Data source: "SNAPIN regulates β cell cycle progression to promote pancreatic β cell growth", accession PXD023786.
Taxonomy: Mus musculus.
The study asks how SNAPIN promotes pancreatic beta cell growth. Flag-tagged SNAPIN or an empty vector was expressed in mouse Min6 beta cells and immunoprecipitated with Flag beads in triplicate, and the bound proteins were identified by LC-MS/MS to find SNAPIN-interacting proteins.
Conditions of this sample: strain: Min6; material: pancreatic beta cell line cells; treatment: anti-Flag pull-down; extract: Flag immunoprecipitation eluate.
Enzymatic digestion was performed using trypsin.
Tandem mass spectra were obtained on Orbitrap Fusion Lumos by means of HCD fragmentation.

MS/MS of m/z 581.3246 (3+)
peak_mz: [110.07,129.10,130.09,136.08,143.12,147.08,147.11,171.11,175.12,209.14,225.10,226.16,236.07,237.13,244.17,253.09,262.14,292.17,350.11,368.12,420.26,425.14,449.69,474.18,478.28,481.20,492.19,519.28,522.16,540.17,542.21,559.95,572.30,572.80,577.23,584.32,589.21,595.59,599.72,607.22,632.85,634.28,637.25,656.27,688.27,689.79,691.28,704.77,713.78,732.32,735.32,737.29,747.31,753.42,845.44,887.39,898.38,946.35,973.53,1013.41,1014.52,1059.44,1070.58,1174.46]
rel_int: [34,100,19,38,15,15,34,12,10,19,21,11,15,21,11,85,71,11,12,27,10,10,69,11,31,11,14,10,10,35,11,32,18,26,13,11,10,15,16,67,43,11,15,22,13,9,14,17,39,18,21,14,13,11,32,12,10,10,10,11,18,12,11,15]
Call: HVLQPPPKPTQPTSSK - high
Mods: none; Formula: C78H128N22O23; Calculated monoisotopic mass: 1740.9523 Da; Precursor mass error: -0.2 ppm; Intensity explained: 29%; Backbone bonds with an ion: 8 of 15; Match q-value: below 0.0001; Protein match: Integrator complex subunit 9 (Ints9, Q8K114); Location: 551-566; Organism: Mus musculus; Residues whose order the peaks leave open: H1-V2, L3-Q4, P9-Q11, P12-S15
Peak identities:
ion	m/z
Imm-H	110.07
y1-H2O	129.10
y1-NH3	130.09
y1	147.11
a2	209.14
b2	237.13
internal-PPP	292.17
internal-PPPK	420.26
b4	478.28
y5	519.28
y11++	584.32
y12++	632.85
y14++	753.42
y8	845.44
y9	973.53
y10	1070.58